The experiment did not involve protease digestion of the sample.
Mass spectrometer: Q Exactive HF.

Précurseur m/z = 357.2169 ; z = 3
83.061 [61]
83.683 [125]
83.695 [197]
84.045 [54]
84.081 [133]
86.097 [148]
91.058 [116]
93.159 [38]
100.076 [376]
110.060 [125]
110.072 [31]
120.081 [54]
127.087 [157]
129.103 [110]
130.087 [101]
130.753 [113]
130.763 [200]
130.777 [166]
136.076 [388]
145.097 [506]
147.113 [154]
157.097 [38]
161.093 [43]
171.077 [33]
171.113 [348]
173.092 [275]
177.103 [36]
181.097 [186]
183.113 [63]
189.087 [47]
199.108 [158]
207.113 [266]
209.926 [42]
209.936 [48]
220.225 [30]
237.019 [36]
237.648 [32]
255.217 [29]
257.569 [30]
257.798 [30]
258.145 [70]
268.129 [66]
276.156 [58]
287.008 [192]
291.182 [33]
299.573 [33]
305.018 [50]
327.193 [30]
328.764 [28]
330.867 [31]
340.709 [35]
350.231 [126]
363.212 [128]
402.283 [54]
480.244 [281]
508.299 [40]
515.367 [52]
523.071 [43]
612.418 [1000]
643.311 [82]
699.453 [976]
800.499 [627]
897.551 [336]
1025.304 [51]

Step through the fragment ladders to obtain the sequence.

The 3+ precursor ion, m/z 357.2169, has neutral mass 1068.629 Da.

The y series goes from the C-terminus, and its starting value is water plus a proton (19.018):
y1 147.113: +128.095 = K
y3 402.283: +255.170 = possibly R + V (order not shown)
y4 515.367: +113.084 = L/I
y5 612.418: +97.051 = P
y6 699.453: +87.035 = S
y7 800.499: +101.046 = T
y8 897.551: +97.052 = P
Whole peptide (MH+) minus the last y ion: 172.09 = possibly A + T (order not shown)

So far the sequence reads [172.09 Da]PTSPL[255.170 Da]K, with masses in place of the unread parts. Any L could be I.

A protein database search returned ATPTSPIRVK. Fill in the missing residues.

172.09 = AT (calculated 172.085)
255.170 = RV (calculated 255.170)
The peptide's calculated mass is 1068.629 Da.

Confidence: 99%
What each peak is: [(84.08, "K-NH3 immonium"), (86.10, "L/I immonium"), (129.10, "y1-H2O+"), (130.09, "y1-NH3+"), (145.10, "a2+"), (147.11, "y1+"), (161.09, "internal-TS-CO"), (171.08, "internal-TS-H2O"), (171.11, "internal-TP-CO"), (173.09, "b2+"), (181.10, "internal-TP-H2O"), (189.09, "internal-TS"), (199.11, "internal-TP"), (350.23, "y6++"), (402.28, "y3+"), (515.37, "y4+"), (612.42, "y5+"), (699.45, "y6+"), (800.50, "y7+"), (897.55, "y8+")]